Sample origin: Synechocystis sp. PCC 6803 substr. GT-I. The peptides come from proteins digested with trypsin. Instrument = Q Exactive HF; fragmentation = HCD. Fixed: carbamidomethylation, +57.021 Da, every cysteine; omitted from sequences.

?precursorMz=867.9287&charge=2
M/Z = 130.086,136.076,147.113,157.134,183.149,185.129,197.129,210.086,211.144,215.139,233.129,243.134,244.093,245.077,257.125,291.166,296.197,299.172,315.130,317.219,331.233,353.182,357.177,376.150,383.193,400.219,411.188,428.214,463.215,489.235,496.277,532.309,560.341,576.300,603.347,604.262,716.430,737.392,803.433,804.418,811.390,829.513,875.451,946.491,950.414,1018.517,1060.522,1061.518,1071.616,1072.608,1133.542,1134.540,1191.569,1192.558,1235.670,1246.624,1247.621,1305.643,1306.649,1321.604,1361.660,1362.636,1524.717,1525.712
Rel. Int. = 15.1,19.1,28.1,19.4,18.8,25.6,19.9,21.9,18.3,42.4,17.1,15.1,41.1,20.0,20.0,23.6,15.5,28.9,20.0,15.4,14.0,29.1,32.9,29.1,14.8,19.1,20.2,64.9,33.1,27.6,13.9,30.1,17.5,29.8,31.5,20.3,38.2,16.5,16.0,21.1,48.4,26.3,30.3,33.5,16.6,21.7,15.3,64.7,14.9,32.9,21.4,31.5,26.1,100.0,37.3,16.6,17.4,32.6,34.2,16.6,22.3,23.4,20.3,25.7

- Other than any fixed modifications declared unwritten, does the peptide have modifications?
  None.

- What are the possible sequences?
  IPYDLDSQQVLGDGSK [0.99]

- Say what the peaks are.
  y1-17 at 130.086; immonium Y at 136.076; y1 at 147.113; a2 at 183.149; b2 at 211.144; y3 at 291.166; internal-PYD at 376.150; y5 at 463.215; b4 at 489.235; y6 at 576.300; internal-PYDLD at 604.262; y8 at 803.433; y15^2 at 811.390; y10 at 1018.517; y11 at 1133.542; y12 at 1246.624; y12 iso1 at 1247.621; y13 at 1361.660; y14 at 1524.717; y14 iso1 at 1525.712
Likely also present: EIQQYNQILASQGLK, charge 2, m/z 866.97; its peaks: b2 at 243.134; y3 at 317.219; y5 at 532.309; y6 at 603.347; y7 at 716.430; y8 at 829.513; y10 at 1071.616